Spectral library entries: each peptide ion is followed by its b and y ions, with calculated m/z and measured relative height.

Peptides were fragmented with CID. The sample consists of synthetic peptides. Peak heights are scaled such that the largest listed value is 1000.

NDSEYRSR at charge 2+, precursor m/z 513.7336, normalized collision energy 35
175.119 | 30 "y1" / 230.077 | 40 "b2" / 262.151 | 30 "y2" / 291.161 | 240 "y4(2+)" / 317.109 | 10 "b3" / 355.683 | 20 "y5(2+)" / 383.162 | 30 "b6(2+)" / 399.199 | 1000 "y6(2+)"
418.252 | 60 "y3" / 426.678 | 10 "b7(2+)" / 446.152 | 20 "b4" / 456.712 | 60 "y7(2+)" / 581.315 | 50 "y4" / 765.316 | 70 "b6" / 797.390 | 10 "y6" / 852.348 | 30 "b7"

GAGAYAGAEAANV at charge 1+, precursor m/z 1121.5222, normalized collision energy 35
420.188 | 20 "b5" / 491.225 | 70 "b6" / 503.246 | 30 "y5" / 574.283 | 30 "y6" / 619.283 | 70 "b8" / 631.305 | 140 "y7" / 702.342 | 120 "y8" / 748.326 | 290 "b9"
819.363 | 490 "b10" / 865.405 | 140 "y9" / 890.400 | 1000 "b11" / 993.464 | 110 "y11" / 1004.443 | 600 "b12" / 1064.501 | 50 "y12"

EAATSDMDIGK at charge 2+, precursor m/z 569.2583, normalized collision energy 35
201.087 | 49 "b2" / 204.134 | 281 "y2" / 272.124 | 49 "b3" / 317.218 | 159 "y3" / 373.172 | 37 "b4" / 432.245 | 207 "y4" / 433.700 | 219 "y8(2+)" / 460.204 | 134 "b5"
469.218 | 232 "y9(2+)" / 504.737 | 49 "y10(2+)" / 563.286 | 122 "y5" / 678.313 | 439 "y6" / 706.271 | 24 "b7" / 765.345 | 1000 "y7" / 821.298 | 24 "b8" / 866.392 | 281 "y8"
934.382 | 49 "b9" / 937.430 | 195 "y9" / 991.404 | 24 "b10" / 1008.467 | 12 "y10"

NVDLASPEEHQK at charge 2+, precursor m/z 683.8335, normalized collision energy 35
214.119 | 78 "b2" / 275.171 | 44 "y2" / 329.146 | 211 "b3" / 384.188 | 22 "y6(2+)" / 412.230 | 78 "y3" / 427.704 | 44 "y7(2+)" / 442.230 | 122 "b4" / 463.222 | 22 "y8(2+)"
513.267 | 211 "b5" / 519.764 | 89 "y9(2+)" / 541.273 | 100 "y4" / 577.278 | 389 "y10(2+)" / 600.299 | 178 "b6" / 610.781 | 67 "b11(2+)" / 626.812 | 144 "y11(2+)" / 670.315 | 44 "y5"
767.368 | 667 "y6" / 826.394 | 33 "b8" / 854.400 | 1000 "y7" / 925.437 | 578 "y8" / 955.437 | 22 "b9" / 1038.521 | 189 "y9" / 1092.496 | 100 "b10" / 1153.548 | 322 "y10"
1220.554 | 100 "b11"

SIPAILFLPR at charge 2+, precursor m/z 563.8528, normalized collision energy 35
272.172 | 40 "y2" / 385.256 | 40 "y3" / 463.795 | 1000 "y8(2+)" / 482.297 | 20 "b5" / 532.324 | 60 "y4" / 595.381 | 20 "b6" / 645.408 | 40 "y5" / 742.450 | 20 "b7"
758.492 | 10 "y6" / 855.534 | 20 "b8" / 926.582 | 60 "y8"

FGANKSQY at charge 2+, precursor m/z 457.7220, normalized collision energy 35
182.081 | 527 "y1" / 205.097 | 323 "b2" / 276.134 | 140 "b3" / 303.156 | 21 "b6(2+)" / 310.140 | 43 "y2" / 355.677 | 43 "y6(2+)" / 367.185 | 290 "b7(2+)" / 384.188 | 11 "y7(2+)"
390.177 | 75 "b4" / 397.172 | 75 "y3" / 518.272 | 97 "b5" / 525.267 | 86 "y4" / 605.304 | 129 "b6" / 639.310 | 269 "y5" / 710.347 | 376 "y6" / 733.363 | 1000 "b7"
767.368 | 269 "y7"

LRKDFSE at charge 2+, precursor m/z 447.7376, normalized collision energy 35
148.060 | 306 "y1" / 235.092 | 778 "y2" / 270.192 | 167 "b2" / 313.145 | 28 "y5(2+)" / 330.695 | 319 "b5(2+)" / 374.211 | 958 "b6(2+)" / 382.161 | 264 "y3" / 391.196 | 167 "y6(2+)"
398.287 | 167 "b3" / 497.188 | 28 "y4" / 513.314 | 708 "b4" / 625.283 | 208 "y5" / 660.383 | 1000 "b5" / 747.415 | 347 "b6" / 781.384 | 28 "y6"

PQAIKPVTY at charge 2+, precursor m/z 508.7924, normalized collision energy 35
182.081 | 318 "y1" / 226.119 | 455 "b2" / 283.129 | 273 "y2" / 297.156 | 318 "b3" / 382.197 | 182 "y3" / 410.240 | 455 "b4" / 418.255 | 455 "b8(2+)" / 460.266 | 45 "y8(2+)"
479.250 | 273 "y4" / 538.335 | 91 "b5" / 607.345 | 182 "y5" / 720.429 | 227 "y6" / 734.456 | 318 "b7" / 791.466 | 1000 "y7" / 835.504 | 455 "b8" / 919.525 | 45 "y8"

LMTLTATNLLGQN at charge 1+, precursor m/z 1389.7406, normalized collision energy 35
658.352 | 81 "y6" / 759.400 | 151 "y7" / 830.437 | 111 "y8" / 846.439 | 182 "b8" / 959.523 | 545 "b9" / 1072.607 | 586 "b10" / 1129.629 | 131 "b11" / 1145.616 | 61 "y11"
1257.687 | 1000 "b12" / 1276.657 | 81 "y12"

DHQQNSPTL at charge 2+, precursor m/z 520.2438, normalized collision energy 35
233.150 | 90 "y2" / 253.093 | 30 "b2" / 312.130 | 120 "b5(2+)" / 330.202 | 880 "y3" / 381.152 | 40 "b3" / 404.173 | 100 "b7(2+)" / 417.234 | 300 "y4" / 454.696 | 760 "b8(2+)"
462.730 | 20 "y8(2+)" / 509.210 | 110 "b4" / 531.277 | 30 "y5" / 623.253 | 300 "b5" / 659.336 | 20 "y6" / 710.285 | 1000 "b6" / 787.394 | 70 "y7" / 807.338 | 20 "b7"
908.386 | 120 "b8"

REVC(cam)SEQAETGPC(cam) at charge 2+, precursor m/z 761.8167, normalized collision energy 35
276.101 | 550 "y2" / 286.151 | 20 "b2" / 333.123 | 400 "y3" / 385.219 | 90 "b3" / 434.170 | 380 "y4" / 545.250 | 160 "b4" / 563.213 | 150 "y5" / 624.270 | 20 "b11(2+)"
632.282 | 110 "b5" / 634.250 | 190 "y6" / 672.796 | 140 "b12(2+)" / 889.383 | 360 "b7" / 891.351 | 50 "y8" / 960.420 | 470 "b8" / 978.383 | 80 "y9" / 1089.463 | 1000 "b9"
1138.414 | 120 "y10" / 1190.511 | 880 "b10" / 1237.482 | 30 "y11" / 1247.532 | 830 "b11"

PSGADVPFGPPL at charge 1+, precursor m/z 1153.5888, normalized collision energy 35
326.207 | 20 "y3" / 383.229 | 40 "y4" / 428.178 | 20 "b5" / 527.246 | 20 "b6" / 530.297 | 10 "y5" / 624.299 | 10 "b7" / 627.350 | 1000 "y6" / 726.419 | 100 "y7"
771.367 | 50 "b8" / 828.389 | 170 "b9" / 925.441 | 90 "b10" / 969.504 | 40 "y10" / 1022.494 | 50 "b11"

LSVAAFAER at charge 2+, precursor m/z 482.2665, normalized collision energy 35
175.119 | 40 "y1" / 201.123 | 220 "b2" / 300.192 | 130 "b3" / 304.162 | 140 "y2" / 371.229 | 300 "b4" / 375.199 | 330 "y3" / 382.208 | 330 "y7(2+)" / 425.725 | 70 "y8(2+)"
442.266 | 230 "b5" / 522.267 | 870 "y4" / 589.334 | 90 "b6" / 593.304 | 910 "y5" / 660.372 | 40 "b7" / 664.341 | 1000 "y6" / 763.410 | 700 "y7" / 789.414 | 30 "b8"
850.442 | 130 "y8"